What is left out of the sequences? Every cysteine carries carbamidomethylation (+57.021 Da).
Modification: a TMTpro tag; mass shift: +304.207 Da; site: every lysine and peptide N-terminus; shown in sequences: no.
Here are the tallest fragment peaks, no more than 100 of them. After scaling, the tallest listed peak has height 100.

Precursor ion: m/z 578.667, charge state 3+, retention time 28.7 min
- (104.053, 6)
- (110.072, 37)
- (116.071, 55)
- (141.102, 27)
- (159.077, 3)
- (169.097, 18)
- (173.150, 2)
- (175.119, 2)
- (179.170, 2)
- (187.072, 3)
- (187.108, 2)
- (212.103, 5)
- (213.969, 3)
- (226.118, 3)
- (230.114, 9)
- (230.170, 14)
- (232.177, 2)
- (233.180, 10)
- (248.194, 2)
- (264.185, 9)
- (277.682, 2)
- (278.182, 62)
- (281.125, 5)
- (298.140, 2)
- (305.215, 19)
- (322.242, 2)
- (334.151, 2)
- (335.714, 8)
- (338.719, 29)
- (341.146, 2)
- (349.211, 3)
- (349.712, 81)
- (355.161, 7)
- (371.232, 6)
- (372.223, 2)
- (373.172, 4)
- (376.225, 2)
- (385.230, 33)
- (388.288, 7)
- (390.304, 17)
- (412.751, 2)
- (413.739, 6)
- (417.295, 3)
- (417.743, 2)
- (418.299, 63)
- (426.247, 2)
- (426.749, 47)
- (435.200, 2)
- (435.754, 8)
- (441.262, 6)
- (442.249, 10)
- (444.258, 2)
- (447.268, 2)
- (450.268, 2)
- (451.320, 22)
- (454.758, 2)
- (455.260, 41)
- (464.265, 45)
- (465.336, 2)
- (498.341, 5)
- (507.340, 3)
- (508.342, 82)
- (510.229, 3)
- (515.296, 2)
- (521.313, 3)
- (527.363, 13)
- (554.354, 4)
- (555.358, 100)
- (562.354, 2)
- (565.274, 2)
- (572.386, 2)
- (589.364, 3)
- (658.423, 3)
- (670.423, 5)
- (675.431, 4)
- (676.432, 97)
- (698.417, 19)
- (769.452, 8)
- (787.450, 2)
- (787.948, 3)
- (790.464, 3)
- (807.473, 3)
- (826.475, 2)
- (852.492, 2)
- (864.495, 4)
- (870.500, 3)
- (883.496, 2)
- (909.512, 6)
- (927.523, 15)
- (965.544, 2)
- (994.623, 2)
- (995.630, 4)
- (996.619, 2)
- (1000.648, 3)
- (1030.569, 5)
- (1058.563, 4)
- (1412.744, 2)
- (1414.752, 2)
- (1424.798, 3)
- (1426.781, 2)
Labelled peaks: {"y1": 451.32, "y2": 508.34, "y4": 676.43, "y4^2": 338.72, "y5": 807.47, "y6": 864.50, "y7": 965.54, "b1": 418.30, "b2": 555.36, "b2^2": 278.18, "b3": 698.42, "b3^2": 349.71, "b4": 769.45, "b4^2": 385.23, "b5": 870.50, "b5^2": 435.75, "b6": 927.52, "b6^2": 464.27, "b7": 1058.56, "y3-NH3": 562.35, "y4-H2O": 658.42, "b4-H2O^2": 376.23, "b5-H2O": 852.49, "b5-H2O^2": 426.75, "b6-H2O": 909.51, "b6-H2O^2": 455.26, "a1": 390.30, "a2": 527.36, "a3": 670.42, "a7": 1030.57, "int(PA-CO)": 141.10, "int(TG)": 159.08, "int(PA)": 169.10, "int(ATG-H2O)": 212.10, "int(PAG)": 226.12, "int(ATG)": 230.11, "int(HE[+14.0157])": 281.13, "int(E[+14.0157]ATG)": 373.17, "imm. M": 104.05, "imm. H": 110.07, "tag ion": 305.22}
Possible identities:
* IHE[+14.0157]ATGMPAGK 0.90
Modified residues: methylation on E3 | Elemental formula: C64[13C]14H130N16[15N]4O21S | Calculated monoisotopic mass: 1732.9791 Da | From protein: Splicing factor 3A subunit 1 (SF3A1, Q15459) | Neutral mass: 1732.979 Da | Order not fixed by the main ion series: P8-A9

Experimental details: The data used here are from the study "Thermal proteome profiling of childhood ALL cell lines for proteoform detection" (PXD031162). Origin (species): Homo sapiens. The sample: material: cells; health: childhood B cell precursor acute lymphoblastic leukemia; extract: soluble protein after heat treatment; fraction: 56. Digestion protease: trypsin. Peptides were fragmented with HCD and the spectra were recorded on Q Exactive HF.